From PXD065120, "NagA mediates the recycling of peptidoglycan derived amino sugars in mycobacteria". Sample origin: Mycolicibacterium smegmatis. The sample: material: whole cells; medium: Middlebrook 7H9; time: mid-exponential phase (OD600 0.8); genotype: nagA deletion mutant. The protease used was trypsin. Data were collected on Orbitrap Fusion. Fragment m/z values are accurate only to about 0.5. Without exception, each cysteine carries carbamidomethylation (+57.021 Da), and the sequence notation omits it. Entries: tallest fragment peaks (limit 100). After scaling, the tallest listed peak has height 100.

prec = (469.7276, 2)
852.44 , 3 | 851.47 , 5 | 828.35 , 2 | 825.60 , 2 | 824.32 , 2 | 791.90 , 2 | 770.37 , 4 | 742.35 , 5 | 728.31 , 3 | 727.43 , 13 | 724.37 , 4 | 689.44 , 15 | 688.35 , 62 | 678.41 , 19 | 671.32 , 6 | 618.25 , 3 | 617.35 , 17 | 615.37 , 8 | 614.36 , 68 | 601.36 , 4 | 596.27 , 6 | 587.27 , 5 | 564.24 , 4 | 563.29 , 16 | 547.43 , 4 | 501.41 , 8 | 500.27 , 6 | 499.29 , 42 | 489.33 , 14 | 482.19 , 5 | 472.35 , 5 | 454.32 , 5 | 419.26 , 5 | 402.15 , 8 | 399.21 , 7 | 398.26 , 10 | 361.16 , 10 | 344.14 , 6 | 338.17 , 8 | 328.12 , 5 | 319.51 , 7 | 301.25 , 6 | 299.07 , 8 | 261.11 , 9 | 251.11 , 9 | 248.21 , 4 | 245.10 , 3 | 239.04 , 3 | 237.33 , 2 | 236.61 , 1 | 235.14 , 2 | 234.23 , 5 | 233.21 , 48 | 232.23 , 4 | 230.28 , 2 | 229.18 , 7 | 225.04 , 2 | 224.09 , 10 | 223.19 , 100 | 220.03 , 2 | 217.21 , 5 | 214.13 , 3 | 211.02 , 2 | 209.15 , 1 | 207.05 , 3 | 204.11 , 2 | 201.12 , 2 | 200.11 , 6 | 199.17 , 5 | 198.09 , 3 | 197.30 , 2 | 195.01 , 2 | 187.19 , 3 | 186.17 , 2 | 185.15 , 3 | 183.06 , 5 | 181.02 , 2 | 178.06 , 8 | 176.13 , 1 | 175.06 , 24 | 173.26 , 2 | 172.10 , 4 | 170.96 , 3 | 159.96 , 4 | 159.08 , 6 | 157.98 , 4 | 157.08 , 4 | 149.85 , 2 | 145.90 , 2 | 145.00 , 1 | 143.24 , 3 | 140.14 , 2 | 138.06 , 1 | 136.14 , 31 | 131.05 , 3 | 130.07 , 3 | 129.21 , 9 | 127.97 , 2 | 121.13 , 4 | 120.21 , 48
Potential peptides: {"SYAQQWR": 0.99}
Modifications: none
Formula: C42H59N13O12
Theoretical neutral mass: 937.4406 Da
Mass error: +0.0 ppm
Explained intensity: 41%
Bonds covered: 6 of 6
Protein match: Trehalase (MSMEG_4535, A0R0W9)
Protein positions: 488-494
Measured neutral mass: 937.441 Da
Stretches of unproven order: none
Peaks accounted for: 136.14 imm Y, 157.08 y1-18, 159.08 imm W, 175.06 y1, 223.19 a2, 233.21 b2-18, 251.11 b2, 344.14 y2-17, 361.16 y2, 489.33 y3, 617.35 y4, 618.25 y4 13C, 671.32 y5-17, 688.35 y5, 689.44 y5 13C, 851.47 y6, 852.44 y6 13C